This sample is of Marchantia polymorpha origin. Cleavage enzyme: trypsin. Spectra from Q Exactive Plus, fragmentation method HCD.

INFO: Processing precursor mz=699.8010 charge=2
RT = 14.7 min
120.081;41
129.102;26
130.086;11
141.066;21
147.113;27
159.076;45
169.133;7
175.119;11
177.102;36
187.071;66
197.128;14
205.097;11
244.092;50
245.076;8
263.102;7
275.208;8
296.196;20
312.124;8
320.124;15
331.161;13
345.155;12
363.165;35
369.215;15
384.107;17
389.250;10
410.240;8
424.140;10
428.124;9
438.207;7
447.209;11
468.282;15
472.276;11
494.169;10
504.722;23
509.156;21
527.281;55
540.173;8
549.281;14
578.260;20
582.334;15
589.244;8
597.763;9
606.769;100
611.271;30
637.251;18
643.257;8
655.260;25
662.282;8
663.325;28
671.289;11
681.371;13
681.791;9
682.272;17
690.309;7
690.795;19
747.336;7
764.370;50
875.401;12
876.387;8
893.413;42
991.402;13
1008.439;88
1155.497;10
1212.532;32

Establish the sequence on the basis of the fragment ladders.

With m/z 699.8010 and charge 2+, the precursor has a neutral mass of 1397.587 Da.

y fragments, read from the C-terminus, starting with one water and one proton (19.018):
y1 147.113: +128.095 = K
y2 275.208: +128.095 = K
y3 389.250: +114.042 = N
y4 549.281: +160.031 = C(+57.02)
y5 663.325: +114.044 = N
y6 764.370: +101.045 = T
y7 893.413: +129.043 = E
y8 1008.439: +115.026 = D
y10 1212.532: +204.093 = possibly F + G (order not shown)
MH+ minus the last y ion: 186.06 = possibly W, or A + D, or E + G (order not shown)

b fragments, read from the N-terminus, starting with one proton (1.007):
b(n) 187.071: +186.064 = possibly W, or A + D, or E + G (order not shown)
b(n) 244.092: +57.021 = G

The complement of y 1008.439 lies 147.07 from b 244.092: F

Combined: <186.064>GFDETNC(+57.02)NKK. These steps give only the mass of each gap.

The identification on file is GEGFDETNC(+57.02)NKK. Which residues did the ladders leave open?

186.064 Da is GE, whose residues add up to 186.064.
The whole peptide comes to 1397.588 Da, against 1397.587 measured.

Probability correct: 99%
Matched peaks: 606.769: y10++ | 1008.439: y8+ | 187.071: b2+ | 764.370: y6+ | 244.092: b3+ | 159.076: a2+ | 893.413: y7+ | 120.081: imm(F) | 177.102: int GF-CO | 1212.532: y10+ | 663.325: y5+ | 147.113: y1+ | 129.102: y1-H2O+ | 504.722: y8++ | 578.260: y9++ | 690.795: parent-H2O++ | 320.124: int GFD | 549.281: y4+ | 875.401: y7-H2O+ | 447.209: y7++ | 671.289: y11++ | 130.086: y1-NH3+ | 205.097: int GF | 389.250: y3+ | 597.763: y10-H2O++ | 876.387: y7-NH3+ | 245.076: int DE | 662.282: y11-H2O++ | 275.208: y2+ | 438.207: y7-H2O++ | 263.102: int FD